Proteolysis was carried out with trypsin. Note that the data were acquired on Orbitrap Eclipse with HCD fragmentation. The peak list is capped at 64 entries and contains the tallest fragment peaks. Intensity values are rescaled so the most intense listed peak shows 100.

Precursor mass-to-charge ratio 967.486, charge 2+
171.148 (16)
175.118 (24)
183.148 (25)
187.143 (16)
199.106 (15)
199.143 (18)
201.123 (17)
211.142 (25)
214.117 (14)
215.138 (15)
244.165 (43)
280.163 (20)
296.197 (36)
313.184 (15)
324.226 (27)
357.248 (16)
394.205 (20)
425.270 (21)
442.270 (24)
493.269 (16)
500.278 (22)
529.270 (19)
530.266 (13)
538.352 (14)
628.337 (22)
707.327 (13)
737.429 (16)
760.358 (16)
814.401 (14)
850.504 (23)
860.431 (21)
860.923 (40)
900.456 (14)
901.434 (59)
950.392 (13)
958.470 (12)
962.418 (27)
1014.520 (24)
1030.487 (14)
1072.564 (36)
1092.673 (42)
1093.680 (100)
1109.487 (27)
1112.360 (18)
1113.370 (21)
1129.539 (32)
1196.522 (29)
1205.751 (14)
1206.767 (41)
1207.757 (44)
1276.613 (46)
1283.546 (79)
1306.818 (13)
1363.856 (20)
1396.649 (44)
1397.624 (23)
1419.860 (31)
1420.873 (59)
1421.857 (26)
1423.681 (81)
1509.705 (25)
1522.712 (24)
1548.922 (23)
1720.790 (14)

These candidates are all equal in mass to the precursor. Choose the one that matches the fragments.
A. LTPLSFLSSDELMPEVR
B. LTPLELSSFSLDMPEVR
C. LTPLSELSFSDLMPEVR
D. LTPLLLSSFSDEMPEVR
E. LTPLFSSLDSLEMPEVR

D, namely LTPLLLSSFSDEMPEVR. Matched fragment ions of the b and y series: 6 for A, 6 for B, 6 for C, 13 for D and 7 for E.

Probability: 90%
Peak assignments: 175.118 (y1), 187.143 (a2), 215.138 (b2), 324.226 (int PLL), 425.270 (b4), 500.278 (y4), 538.352 (b5), 760.358 (y6), 860.431 (y15^2), 958.470 (prec-H2O^2), 962.418 (y8), 1109.487 (y9), 1196.522 (y10), 1283.546 (y11), 1396.649 (y12), 1509.705 (y13)
Likely co-fragmented peptide: VNPTVFFDISADGEPLGR, charge 2, m/z 967.49; its peaks: 214.117 (b2), 628.337 (y6), 814.401 (y8), 901.434 (y9), 1014.520 (y10), 1129.539 (y11), 1276.613 (y12), 1423.681 (y13)